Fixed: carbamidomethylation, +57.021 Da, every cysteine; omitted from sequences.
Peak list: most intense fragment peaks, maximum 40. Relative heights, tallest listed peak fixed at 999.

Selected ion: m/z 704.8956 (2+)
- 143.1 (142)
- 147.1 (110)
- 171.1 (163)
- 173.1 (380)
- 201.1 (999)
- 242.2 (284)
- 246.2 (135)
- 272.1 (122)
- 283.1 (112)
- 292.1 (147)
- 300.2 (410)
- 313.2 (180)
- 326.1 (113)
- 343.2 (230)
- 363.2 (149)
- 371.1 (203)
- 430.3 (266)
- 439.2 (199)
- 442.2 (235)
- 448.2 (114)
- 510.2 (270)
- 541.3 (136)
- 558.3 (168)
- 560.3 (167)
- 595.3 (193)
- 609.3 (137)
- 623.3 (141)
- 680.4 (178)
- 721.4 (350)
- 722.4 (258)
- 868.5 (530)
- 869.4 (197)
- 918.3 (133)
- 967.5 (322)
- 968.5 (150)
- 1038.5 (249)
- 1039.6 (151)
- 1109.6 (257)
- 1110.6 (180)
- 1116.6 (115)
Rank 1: AEVAAVFYQALVK - 0.99
PTMs: none; Chemical formula: C67H105N15O18; Precursor mass error: +0.3 ppm; Matched intensity: 66%; Bonds covered: 10 of 12; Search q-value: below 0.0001; Species: Trichodesmium erythraeum
Annotated peaks:
147.1	y1
173.1	a2
201.1	b2
246.2	y2
272.1	a3
283.1	b3-NH3
300.2	b3
343.2	a4
371.1	b4
430.3	y4
442.2	b5
541.3	b6 or y5-NH3
558.3	y5
721.4	y6
868.5	y7
869.4	y7 isotope
967.5	y8
968.5	y8 isotope
1038.5	y9
1039.6	y9 isotope
1109.6	y10
1110.6	y10 isotope

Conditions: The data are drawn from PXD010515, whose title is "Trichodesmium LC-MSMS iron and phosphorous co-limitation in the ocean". This sample is of Trichodesmium erythraeum IMS101 origin. Sample details: strain: IMS101. The proteins underwent trypsin digestion. Measurements were performed with Orbitrap Fusion as the instrument. Fragment m/z values are accurate only to about 0.5.